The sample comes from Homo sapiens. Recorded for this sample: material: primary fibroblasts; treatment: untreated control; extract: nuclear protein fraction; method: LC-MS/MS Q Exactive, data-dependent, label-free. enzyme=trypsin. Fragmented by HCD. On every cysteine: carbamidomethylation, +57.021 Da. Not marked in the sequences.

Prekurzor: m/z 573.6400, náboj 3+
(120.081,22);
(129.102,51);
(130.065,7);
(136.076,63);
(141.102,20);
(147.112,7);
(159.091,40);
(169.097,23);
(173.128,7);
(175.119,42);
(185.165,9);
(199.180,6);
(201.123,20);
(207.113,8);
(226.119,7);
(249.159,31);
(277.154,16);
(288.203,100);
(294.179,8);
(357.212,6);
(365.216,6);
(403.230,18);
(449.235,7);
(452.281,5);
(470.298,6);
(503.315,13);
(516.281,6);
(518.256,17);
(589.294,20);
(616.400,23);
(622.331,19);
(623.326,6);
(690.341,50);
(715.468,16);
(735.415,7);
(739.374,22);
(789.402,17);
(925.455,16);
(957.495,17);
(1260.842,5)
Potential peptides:
#1 LYIGN[+0.9840]LSPAVTADDLR [0.55]
#2 LYIGNLSPAVTADDLR isolated at M+1 [0.45]
From protein: Insulin-like growth factor 2 mRNA-binding protein 2 (IGF2BP2, Q9Y6M1)
Species: Homo sapiens
Observed mass: 1717.898 Da
Peaks accounted for under the best match: 175.119 (y1) | 288.203 (y2) | 403.230 (y3) | 518.256 (y4) | 589.294 (y5) | 690.341 (y6) | 789.402 (y7) | 957.495 (y9) | 277.154 (b2) | 249.159 (a2) | 141.102 (PA-CO internal) | 169.097 (PA internal) | 173.128 (LS-CO internal) | 201.123 (LS internal) | 136.076 (Imm-Y)